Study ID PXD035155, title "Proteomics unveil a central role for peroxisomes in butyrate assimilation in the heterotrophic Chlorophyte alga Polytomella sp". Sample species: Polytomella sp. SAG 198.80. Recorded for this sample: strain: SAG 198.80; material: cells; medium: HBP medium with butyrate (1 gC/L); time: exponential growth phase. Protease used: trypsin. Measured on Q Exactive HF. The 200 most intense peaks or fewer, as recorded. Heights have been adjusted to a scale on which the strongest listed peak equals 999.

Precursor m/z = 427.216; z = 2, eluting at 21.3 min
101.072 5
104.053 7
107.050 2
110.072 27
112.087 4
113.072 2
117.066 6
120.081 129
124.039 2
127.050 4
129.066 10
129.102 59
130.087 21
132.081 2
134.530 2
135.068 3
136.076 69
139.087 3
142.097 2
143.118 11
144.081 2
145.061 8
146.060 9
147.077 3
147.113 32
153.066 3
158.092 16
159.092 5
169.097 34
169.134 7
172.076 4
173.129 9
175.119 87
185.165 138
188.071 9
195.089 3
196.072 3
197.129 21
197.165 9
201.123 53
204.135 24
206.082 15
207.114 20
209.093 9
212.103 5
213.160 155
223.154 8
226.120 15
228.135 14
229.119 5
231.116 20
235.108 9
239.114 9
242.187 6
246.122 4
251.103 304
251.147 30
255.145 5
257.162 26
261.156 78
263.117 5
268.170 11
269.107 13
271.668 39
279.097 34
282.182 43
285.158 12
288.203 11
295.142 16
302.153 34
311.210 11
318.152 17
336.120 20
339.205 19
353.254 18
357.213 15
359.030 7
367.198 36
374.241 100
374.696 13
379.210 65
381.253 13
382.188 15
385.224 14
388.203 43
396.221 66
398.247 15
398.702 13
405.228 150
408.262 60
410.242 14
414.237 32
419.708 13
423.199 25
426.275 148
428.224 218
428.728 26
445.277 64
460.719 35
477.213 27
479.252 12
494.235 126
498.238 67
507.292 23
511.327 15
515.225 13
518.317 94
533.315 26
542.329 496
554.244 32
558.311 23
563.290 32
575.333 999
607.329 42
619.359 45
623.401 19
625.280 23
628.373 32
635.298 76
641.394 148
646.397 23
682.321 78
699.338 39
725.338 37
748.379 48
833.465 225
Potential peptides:
1. DYGIMVR (0.85)
Molecular formula: C37H60N10O11S; Explained intensity: 33%; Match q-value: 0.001; Neutral mass: 852.417 Da; Stretches of unproven order: D1-Y2, M5-V6
Fragment annotation: y1 (175.119) | y3 (405.228) | y4 (518.317) | y5 (575.333) | b2 (279.097) | b3 (336.120) | y1-NH3 (158.092) | y2-NH3 (257.162) | y3-NH3 (388.203) | y4-NH3++ (251.147) | y5-NH3 (558.311) | a2 (251.103) | GIM internal (302.153) | imm M (104.053) | imm R-NH3 (112.087) | imm Y (136.076)
Probable second peptide in the scan: GSFAGDLHMYGK/3 at m/z 428.20, with b2 (145.061) | y1 (147.113) | y2 (204.135) | y3 (367.198) | y4 (498.238) | y5 (635.298) | y6 (748.379)